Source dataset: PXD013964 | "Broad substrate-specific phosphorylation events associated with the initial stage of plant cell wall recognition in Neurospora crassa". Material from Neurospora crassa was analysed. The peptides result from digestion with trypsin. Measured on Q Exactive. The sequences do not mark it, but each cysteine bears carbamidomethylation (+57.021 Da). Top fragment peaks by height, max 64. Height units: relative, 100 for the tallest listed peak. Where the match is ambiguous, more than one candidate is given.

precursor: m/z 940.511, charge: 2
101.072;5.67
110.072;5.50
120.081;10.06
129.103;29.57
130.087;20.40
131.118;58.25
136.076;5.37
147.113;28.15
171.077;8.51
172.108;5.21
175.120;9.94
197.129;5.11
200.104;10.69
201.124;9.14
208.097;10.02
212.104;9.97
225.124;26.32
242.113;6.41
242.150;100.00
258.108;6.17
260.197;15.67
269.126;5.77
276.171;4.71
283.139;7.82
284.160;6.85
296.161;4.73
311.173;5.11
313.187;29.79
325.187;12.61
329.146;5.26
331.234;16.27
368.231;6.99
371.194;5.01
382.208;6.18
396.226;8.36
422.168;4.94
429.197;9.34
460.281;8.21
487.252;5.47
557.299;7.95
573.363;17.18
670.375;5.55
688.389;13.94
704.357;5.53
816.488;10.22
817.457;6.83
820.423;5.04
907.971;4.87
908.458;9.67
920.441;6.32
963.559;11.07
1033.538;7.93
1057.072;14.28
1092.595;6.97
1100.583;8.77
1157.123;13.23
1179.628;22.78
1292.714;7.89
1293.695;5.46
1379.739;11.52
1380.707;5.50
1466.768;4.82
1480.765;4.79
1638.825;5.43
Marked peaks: imm. Q (101.07) | imm. F (120.08) | y(1)-H2O (129.10) | y(1)-NH3 (130.09) | y(1) (147.11) | internal QA-CO (172.11) | internal QA (200.10) | internal SL (201.12) | b(2)-NH3 (225.12) | b(2) (242.15) | y(2) (260.20) | internal FK (276.17) | b(3)-NH3 (296.16) | b(3) (313.19) | y(3) (331.23) | b(4)-H2O (382.21) | internal DLEA (429.20) | y(4) (460.28) | y(5) (573.36) | y(6)-H2O (670.38) | y(6) (688.39) | y(7) (816.49) | y(8) (963.56) | y(9) (1092.60) | y(10) (1179.63) | y(11) (1292.71) | y(12) (1379.74)
Suggested sequence: LQASTSLSEFKDLEALK (90%)
Chemical formula: C83H138N20O29
Calculated mass: 1878.9939 Da
Cleavages seen: 14 of 16
Precursor neutral mass: 1879.007 Da
Residues whose order the peaks leave open: L1-Q2, S4-T5